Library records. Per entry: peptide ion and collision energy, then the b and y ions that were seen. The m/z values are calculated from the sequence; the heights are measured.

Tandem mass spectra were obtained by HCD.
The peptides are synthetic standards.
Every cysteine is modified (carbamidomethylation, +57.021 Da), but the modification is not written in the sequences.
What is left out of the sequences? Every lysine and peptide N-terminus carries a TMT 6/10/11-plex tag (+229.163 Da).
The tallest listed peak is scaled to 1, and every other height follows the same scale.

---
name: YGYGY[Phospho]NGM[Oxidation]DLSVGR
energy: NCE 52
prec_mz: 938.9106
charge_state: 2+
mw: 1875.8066
mzs: [175.119,232.140,331.209,393.234,418.241,450.255,531.325,613.318,646.352,670.340,913.369,1027.412]
intensities: [1.000,0.370,0.370,0.640,0.220,0.720,0.670,0.290,0.090,0.490,0.070,0.030]
annotation: ["y1","y2","y3","b1","y4","b2","y5","b3","y6","b4","b5","b6"]

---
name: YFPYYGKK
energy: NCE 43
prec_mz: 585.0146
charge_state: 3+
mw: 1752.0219
mzs: [367.270,376.276,393.234,395.781,477.313,540.302,558.845,607.371,637.355,680.905,689.384,733.534,790.555,953.618,963.481,1116.682,1213.734]
intensities: [0.010,0.350,1.000,0.070,0.140,0.530,0.120,0.530,0.030,0.160,0.020,0.020,0.110,0.090,0.030,0.030,0.070]
annotation: ["y2^2","y1","b1","y3^2","y4^2","b2","y5^2","y6^2","b3","y7^2","b7^2","y2","y3","y4","b5","y5","y6"]

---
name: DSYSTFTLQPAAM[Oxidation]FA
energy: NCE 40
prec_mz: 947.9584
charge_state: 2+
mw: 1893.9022
mzs: [237.123,345.197,384.159,432.229,595.292,623.286,682.325,783.372,930.441,1031.488,1144.572,1272.631]
intensities: [0.290,0.550,0.200,0.510,0.620,0.160,0.730,1.000,0.780,0.900,0.230,0.230]
annotation: ["y2","b1","y3","b2","b3","y6","b4","b5","b6","b7","b8","b9"]

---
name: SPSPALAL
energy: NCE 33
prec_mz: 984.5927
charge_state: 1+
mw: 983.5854
mzs: [203.139,316.223,317.202,414.255,484.313,501.287,571.345,598.340,668.398,669.377,782.461,853.498]
intensities: [0.030,0.040,0.960,0.040,0.420,1.000,0.040,0.030,0.390,0.860,0.910,0.640]
annotation: ["y2","y3","b1","b2","y5","b3","y6","b4","y7","b5","b6","b7"]

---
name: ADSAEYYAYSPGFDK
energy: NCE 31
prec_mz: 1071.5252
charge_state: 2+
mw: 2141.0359
mzs: [301.207,376.276,416.234,491.303,503.266,574.303,638.371,695.393,703.346,792.445,820.396,866.409,879.477,1029.473,1042.541,1100.510,1113.578,1263.573,1276.641,1350.605,1439.704]
intensities: [0.110,1.000,0.520,0.160,0.160,0.200,0.060,0.050,0.540,0.950,0.020,0.430,0.450,0.320,0.210,0.310,0.190,0.130,0.080,0.140,0.040]
annotation: ["b1","y1","b2","y2","b3","b4","y3","y4","b5","y5","y12^2","b6","y6","b7","y7","b8","y8","b9","y9","b10","y10"]

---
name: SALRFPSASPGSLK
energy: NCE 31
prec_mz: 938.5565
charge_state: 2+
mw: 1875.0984
mzs: [317.202,376.276,388.239,489.360,576.392,657.424,730.466,750.922,780.459,804.493,817.498,975.567,1059.615,1072.620,1146.647,1219.688,1300.721,1375.790,1387.753,1500.837]
intensities: [0.100,1.000,0.080,0.240,0.070,0.470,0.840,0.140,0.100,0.240,0.200,0.090,0.160,0.620,0.470,0.400,0.070,0.070,0.130,0.310]
annotation: ["b1","y1","b2","y2","y3","b4","y5","b13^2","y13^2","b5","y6","y8","b8","y9","b9","y10","b11","y11","b12","b13"]

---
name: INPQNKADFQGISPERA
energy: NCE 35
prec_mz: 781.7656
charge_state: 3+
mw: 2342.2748
mzs: [246.156,343.254,457.297,472.251,554.350,559.283,577.358,612.877,670.390,672.367,682.409,729.389,743.925,774.423,796.451,807.954,831.444,836.465,857.448,893.007,895.473,936.523,944.000,1001.021,1004.516,1049.570,1119.543,1190.580]
intensities: [0.260,0.560,0.700,0.160,0.020,0.160,0.190,0.140,1.000,0.040,0.090,0.210,0.120,0.070,0.080,0.190,0.060,0.320,0.110,0.120,0.020,0.150,0.370,0.260,0.660,0.110,0.120,0.120]
annotation: ["y2","b1","b2","y4","b3","y5","b6^2","b7^2","b8^2","y6","b4","y7","b9^2","y12^2","b5","b10^2","y13^2","b11^2","y8","b12^2","y14^2","b13^2","y15^2","y16^2","y9","b15^2","y10","y11"]

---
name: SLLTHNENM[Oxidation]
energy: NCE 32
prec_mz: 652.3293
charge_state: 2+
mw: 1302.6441
mzs: [166.053,280.096,317.202,391.242,409.139,430.286,448.264,512.785,523.182,543.370,569.806,644.418,660.241,761.288,781.477,895.520,1024.562,1138.605]
intensities: [0.240,0.160,0.050,0.290,0.030,0.140,0.700,0.730,0.050,0.410,0.500,1.000,0.060,0.040,0.360,0.190,0.160,0.030]
annotation: ["y1","y2","b1","b5^2","y3","b2","b6^2","b7^2","y4","b3","b8^2","b4","y5","y6","b5","b6","b7","b8"]

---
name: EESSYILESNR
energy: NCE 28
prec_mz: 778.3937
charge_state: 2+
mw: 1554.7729
mzs: [175.119,359.213,376.194,488.255,575.287,662.319,731.405,825.383,894.468,938.467,1051.551,1068.532,1180.594,1197.575]
intensities: [0.510,0.400,1.000,0.630,0.310,0.210,0.190,0.640,0.230,0.760,0.570,0.630,0.930,0.400]
annotation: ["y1","b1","y3","b2","b3","b4","y6","b5","y7","b6","b7","y9","b8","y10"]

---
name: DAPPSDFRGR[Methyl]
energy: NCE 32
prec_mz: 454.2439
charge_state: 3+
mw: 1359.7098
mzs: [189.135,246.156,275.166,332.680,345.197,416.234,473.249,508.767,513.287,812.399]
intensities: [0.020,0.020,1.000,0.010,0.090,0.280,0.050,0.090,0.030,0.180]
annotation: ["y1","y2","y4^2","y5^2","b1","b2","y8^2","y9^2","b3","b6"]

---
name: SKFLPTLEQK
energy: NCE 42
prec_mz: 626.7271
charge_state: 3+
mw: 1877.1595
mzs: [317.202,337.734,376.276,411.268,467.810,472.784,504.334,516.336,566.860,623.402,633.377,674.460,687.924,746.461,781.490,821.529,847.509,934.613,944.561,1057.646,1132.713]
intensities: [0.090,0.370,0.420,1.000,0.730,0.020,0.350,0.070,0.210,0.040,0.270,0.100,0.040,0.140,0.020,0.130,0.080,0.090,0.260,0.020,0.010]
annotation: ["b1","b2^2","y1","b3^2","b4^2","y6^2","y2","b5^2","b6^2","b7^2","y3","b2","b8^2","y4","y9^2","b3","y5","b4","y6","y7","b6"]